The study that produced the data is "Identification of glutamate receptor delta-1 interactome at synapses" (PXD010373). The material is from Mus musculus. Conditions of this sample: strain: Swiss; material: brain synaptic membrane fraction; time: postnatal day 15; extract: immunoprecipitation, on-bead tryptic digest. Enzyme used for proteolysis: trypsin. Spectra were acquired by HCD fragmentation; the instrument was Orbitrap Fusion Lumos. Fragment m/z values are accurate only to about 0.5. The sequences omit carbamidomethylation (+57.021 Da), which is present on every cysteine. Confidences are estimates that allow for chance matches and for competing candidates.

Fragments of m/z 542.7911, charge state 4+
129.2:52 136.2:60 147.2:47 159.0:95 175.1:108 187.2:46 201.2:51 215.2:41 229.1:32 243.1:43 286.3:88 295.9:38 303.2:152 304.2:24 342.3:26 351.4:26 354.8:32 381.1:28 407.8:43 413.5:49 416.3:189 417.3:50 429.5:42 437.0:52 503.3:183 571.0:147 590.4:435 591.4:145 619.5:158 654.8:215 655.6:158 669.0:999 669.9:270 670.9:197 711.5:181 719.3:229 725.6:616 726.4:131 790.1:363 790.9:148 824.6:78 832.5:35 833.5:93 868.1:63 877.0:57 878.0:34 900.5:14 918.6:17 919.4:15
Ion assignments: 175.1 is y1 | 303.2 is y2 | 416.3 is y3 | 503.3 is y4 | 590.4 is y5 | 295.9 is y5 2+ | 719.3 is y6 | 832.5 is y7 | 159.0 is b2 | 571.0 is b10 2+ | 619.5 is b11 2+ | 669.0 is b12 2+ | 725.6 is b13 2+ | 790.1 is b14 2+ | 877.0 is b16 2+ | 824.6 is b15-H2O 2+ | 868.1 is b16-H2O 2+ | 342.3 is a4 | 833.5 is b15 2+ or y14-H2O 2+ | 417.3 is y3 isotope | 591.4 is y5 isotope
Best candidate: ASNPDLRRTEPVLESSLQR - 99%
Modified residues: none | Chemical formula: C90H154N30O32 | Theoretical neutral mass: 2167.1345 Da | Precursor error: +0.3 ppm | Explained intensity: 67% | Cleavages seen: 10 of 18 | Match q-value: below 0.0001 | From protein: Traf2 and NCK-interacting protein kinase (Tnik, P83510) | Residues: 677-695 | Order not fixed by the main ion series: A1-S2, N3-E10